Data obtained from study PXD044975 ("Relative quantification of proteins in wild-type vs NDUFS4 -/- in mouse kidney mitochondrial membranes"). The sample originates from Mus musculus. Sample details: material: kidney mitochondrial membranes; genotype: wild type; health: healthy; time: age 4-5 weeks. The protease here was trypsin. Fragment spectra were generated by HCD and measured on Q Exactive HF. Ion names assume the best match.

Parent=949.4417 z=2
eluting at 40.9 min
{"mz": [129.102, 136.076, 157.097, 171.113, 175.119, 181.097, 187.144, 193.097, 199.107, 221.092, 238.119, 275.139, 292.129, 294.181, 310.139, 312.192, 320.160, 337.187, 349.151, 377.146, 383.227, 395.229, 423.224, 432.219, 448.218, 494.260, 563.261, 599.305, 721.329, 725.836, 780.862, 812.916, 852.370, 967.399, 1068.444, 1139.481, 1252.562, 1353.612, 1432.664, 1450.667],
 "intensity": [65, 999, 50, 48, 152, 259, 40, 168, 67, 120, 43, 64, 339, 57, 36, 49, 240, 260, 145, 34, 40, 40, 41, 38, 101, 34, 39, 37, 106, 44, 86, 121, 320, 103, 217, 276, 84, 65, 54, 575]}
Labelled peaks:
  175.12 y1 +R
  432.22 y3 +QE
  563.26 y4 +M
  721.33 y6 +GT
  852.37 y7 +M
  967.40 y8 +D
  1068.44 y9 +T
  1139.48 y10 +A
  1252.56 y11 +L
  1353.61 y12 +T
  1450.67 y13 +P
  725.84 y13++
  157.10 b2 +VG
  320.16 b3 +Y
  448.22 b4 +Q
  1432.66 y13-H2O
  780.86 y14-H2O++
  129.10 a2
  171.11 int PT-CO
  181.10 int PT-H2O
  193.10 int GY-CO
  199.11 int PT
  221.09 int GY
  292.13 int YQ
  294.18 int PTL-H2O
  312.19 int PTL
  349.15 int GYQ
  383.23 int PTLA
  599.31 int PTLATD
  136.08 imm Y
Candidate: VGYQPTLATDMGTMQER - 0.99
Elemental formula: C79H128N22O28S2; Calculated monoisotopic mass: 1896.8710 Da; Backbone bonds with an ion: 13 of 16; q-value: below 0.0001; From protein: ATP synthase F(1) complex catalytic subunit beta, mitochondrial (Atp5f1b, P56480); Location: 329-345; Species: Mus musculus; Neutral mass: 1896.869 Da; Termini: one end was not made by the enzyme; Order taken from the database: V1-G2, G12-T13, Q15-E16